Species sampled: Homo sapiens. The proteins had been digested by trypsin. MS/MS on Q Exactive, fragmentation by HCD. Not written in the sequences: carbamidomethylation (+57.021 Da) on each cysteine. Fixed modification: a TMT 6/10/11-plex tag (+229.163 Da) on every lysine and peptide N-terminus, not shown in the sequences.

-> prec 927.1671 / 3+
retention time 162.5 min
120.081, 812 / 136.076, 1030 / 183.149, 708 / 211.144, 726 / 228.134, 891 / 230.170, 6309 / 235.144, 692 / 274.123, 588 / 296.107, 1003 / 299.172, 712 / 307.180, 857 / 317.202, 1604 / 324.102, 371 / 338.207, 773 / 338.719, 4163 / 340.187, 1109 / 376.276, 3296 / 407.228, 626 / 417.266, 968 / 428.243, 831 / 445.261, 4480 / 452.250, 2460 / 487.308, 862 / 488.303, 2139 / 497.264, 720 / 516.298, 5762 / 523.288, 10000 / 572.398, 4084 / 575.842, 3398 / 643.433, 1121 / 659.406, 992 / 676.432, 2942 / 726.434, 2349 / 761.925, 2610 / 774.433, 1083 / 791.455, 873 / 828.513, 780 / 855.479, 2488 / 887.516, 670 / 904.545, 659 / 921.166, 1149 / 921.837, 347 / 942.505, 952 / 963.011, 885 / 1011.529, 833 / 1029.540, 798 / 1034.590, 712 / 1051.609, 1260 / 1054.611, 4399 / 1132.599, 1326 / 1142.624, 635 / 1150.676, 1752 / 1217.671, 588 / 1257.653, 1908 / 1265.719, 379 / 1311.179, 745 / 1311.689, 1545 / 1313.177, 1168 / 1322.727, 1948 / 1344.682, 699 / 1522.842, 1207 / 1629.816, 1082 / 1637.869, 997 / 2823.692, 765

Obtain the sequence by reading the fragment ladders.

The neutral mass is 2778.479 Da for the 3+ precursor at m/z 927.1671.

y ladder, read from the C-terminal end, beginning with water plus a proton (19.018):
y1 376.276: +357.258 = K(+229.16)
y? 676.432: +300.156 = an unread stretch
y? 791.455: +115.023 = D
y? 904.545: +113.090 = L/I
y? 1051.609: +147.064 = F
y? 1150.676: +99.067 = V
y? 1322.727: +172.051 = maybe D + G; order not shown
y? 1522.842: +200.115 = maybe L/I + S, or T + V; order not shown
y? 1637.869: +115.027 = D
From the final y ion to the whole peptide (MH+): 1141.62 = an unread stretch

Start at 1.007 (a proton) and follow the b series from the N-terminus:
b1 317.202: +316.195 = S with the terminal +229.16
b2 445.261: +128.059 = Q
b3 516.298: +71.037 = A
b5 726.434: +210.136 = maybe L/I + P; order not shown
b6 855.479: +129.045 = E
b7 942.505: +87.026 = S
b8 1029.540: +87.035 = S
b9 1142.624: +113.084 = L/I
b10 1257.653: +115.029 = D
b11 1344.682: +87.029 = S
b? 1629.816: +285.134 = maybe E + R, or V + W; order not shown

Joining the ladders at b 1344.682 and y 1322.727: 113.09 = L/I

What the steps support is SQA[gap 210.136]ESSLDSL[gap 172.051]VFLD[gap 300.156]K; they leave the rest open. Any L could be I.

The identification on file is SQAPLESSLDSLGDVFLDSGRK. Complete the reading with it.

Gap 210.136 -> PL (210.137)
Gap 172.051 -> GD (172.048)
Gap 300.156 -> SGR (300.155)
Its calculated mass is 2778.481 Da, and the precursor gives 2778.479.

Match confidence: very high, 99%
Fragment ions: 376.276: y1 +K, 676.432: y4 +SGR, 338.719: y4^2, 791.455: y5 +D, 904.545: y6 +L, 1051.609: y7 +F, 1150.676: y8 +V, 575.842: y8^2, 1322.727: y10 +GD, 1522.842: y12 +SL, 761.925: y12^2, 1637.869: y13 +D, 963.011: y16^2 +SSL, 1132.599: y19^2 +PLE, 317.202: b1 +S, 445.261: b2 +Q, 516.298: b3 +A, 726.434: b5 +PL, 855.479: b6 +E, 942.505: b7 +S, 1029.540: b8 +S, 1142.624: b9 +L, 1257.653: b10 +D, 1344.682: b11 +S, 1629.816: b14 +LGD, 659.406: y4-NH3, 774.433: y5-NH3, 887.516: y6-NH3, 1034.590: y7-NH3, 1011.529: b8-H2O, 417.266: a2, 488.303: a3, 921.166: precursor-H2O^3, 183.149: internal PL-CO, 211.144: internal PL, 340.187: internal PLE, 120.081: immonium F, 230.170: whole tag